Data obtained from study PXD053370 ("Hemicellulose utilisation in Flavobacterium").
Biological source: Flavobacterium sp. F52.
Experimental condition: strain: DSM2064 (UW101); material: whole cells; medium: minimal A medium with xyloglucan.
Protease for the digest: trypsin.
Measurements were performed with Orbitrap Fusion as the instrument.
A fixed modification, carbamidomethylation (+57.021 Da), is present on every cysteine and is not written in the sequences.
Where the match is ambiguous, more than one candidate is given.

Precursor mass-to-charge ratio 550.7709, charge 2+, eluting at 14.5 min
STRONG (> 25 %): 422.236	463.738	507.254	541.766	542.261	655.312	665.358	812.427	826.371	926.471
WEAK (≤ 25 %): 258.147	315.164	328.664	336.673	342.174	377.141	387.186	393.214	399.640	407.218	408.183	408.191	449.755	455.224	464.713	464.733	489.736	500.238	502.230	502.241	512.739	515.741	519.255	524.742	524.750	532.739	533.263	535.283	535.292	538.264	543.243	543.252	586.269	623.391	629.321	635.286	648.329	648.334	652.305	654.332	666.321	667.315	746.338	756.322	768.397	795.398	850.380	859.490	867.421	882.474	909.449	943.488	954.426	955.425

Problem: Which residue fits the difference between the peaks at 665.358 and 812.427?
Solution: The separation is 147.069, consistent with phenylalanine (F) at residue mass 147.068.

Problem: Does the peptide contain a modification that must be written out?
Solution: No modification to report.

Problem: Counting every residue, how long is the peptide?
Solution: Its length is 9 residues.

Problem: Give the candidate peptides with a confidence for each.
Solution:
1. SSNFDKFQK [firm, 99%]

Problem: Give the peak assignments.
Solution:
377.141 → internal-NFD
422.236 → y3
455.224 → y7-NH3(2+)
463.738 → y7(2+)
507.254 → y8(2+)
519.255 → internal-DKFQ
538.264 → internal-FDKF
541.766 → prec-H2O(2+)
542.261 → prec-NH3(2+)
648.334 → y5-NH3
665.358 → y5
795.398 → y6-NH3
812.427 → y6
826.371 → b7
909.449 → y7-NH3
926.471 → y7
954.426 → b8

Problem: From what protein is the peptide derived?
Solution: Cell division protein FtsX (ftsX, A0AAC9CZY6, Flavobacterium anhuiense), residues 2 to 10; it is shared, with other genes numbering 1.

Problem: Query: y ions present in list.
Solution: y3, y5, y6, y7 and y8.